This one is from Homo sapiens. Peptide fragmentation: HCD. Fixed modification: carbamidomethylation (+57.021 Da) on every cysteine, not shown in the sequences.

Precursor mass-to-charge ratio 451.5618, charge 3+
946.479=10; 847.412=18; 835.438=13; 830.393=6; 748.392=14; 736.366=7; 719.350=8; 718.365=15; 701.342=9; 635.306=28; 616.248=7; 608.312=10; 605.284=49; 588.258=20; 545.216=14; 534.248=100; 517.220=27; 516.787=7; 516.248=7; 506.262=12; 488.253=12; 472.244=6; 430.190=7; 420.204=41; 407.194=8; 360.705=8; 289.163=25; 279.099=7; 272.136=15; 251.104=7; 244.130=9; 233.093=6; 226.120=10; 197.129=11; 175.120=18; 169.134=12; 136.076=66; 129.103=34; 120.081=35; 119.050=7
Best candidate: YDKVELANMNR (almost certain)
Molecular formula: C57H93N17O19S
Precursor mass error: +6.0 ppm
Protein: Ubiquitin-like modifier-activating enzyme 5 (UBA5, Q9GZZ9)
Protein's organism: Homo sapiens
Order not fixed by the main ion series: Y1-D2
Annotated peaks:
ion	m/z
y1	175.120
y2	289.163
y3	420.204
y4	534.248
y5	605.284
y6	718.365
y7	847.412
y8	946.479
b2	279.099
b3	407.194
b4	506.262
b5	635.306
b6	748.392
y2-NH3	272.136
y4-NH3	517.220
y5-NH3	588.258
y6-NH3	701.342
y7-NH3	830.393
b4-H2O	488.253
a2	251.104
internal DK	244.130
internal DKVE	472.244
imm. Y	136.076